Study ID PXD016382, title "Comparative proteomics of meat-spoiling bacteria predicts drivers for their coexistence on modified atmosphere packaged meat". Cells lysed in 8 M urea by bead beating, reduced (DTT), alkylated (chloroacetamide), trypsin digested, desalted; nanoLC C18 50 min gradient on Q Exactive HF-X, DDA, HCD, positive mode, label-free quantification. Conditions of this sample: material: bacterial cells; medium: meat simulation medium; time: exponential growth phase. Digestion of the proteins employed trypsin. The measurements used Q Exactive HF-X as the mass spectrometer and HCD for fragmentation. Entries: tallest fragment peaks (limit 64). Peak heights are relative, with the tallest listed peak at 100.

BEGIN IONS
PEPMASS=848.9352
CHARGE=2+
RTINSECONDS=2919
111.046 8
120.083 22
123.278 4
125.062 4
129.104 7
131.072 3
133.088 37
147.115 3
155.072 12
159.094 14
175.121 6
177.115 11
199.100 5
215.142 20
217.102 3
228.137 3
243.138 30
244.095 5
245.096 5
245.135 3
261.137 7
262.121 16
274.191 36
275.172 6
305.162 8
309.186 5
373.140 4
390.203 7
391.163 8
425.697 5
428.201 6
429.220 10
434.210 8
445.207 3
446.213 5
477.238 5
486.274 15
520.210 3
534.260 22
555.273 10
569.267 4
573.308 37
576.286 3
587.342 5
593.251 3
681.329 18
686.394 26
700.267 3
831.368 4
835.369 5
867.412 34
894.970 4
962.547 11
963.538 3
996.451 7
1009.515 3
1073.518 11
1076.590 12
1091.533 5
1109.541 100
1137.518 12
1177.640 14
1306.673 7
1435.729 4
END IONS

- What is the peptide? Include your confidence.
  FNEETNLYISPDVR, probability 0.90

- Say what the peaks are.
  {"immonium F": 120.083, "y1+": 175.121, "b2-NH3+": 245.096, "b2+": 262.121, "y2+": 274.191, "internal NEE": 373.140, "b3+": 391.163, "y4+": 486.274, "b4+": 520.210, "y5+": 573.308, "y6+": 686.394, "b7-NH3+": 831.368, "y8+": 962.547, "y9+": 1076.590, "y10+": 1177.640, "y11+": 1306.673, "y12+": 1435.729}

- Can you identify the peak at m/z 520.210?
  Peak at m/z 520.210, assigned b4+: the first 4 residues (FNEE), charge 1+.

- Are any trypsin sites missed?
  No site was missed.

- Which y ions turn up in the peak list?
  y1, y2, y4, y5, y6, y8, y9, y10, y11 and y12.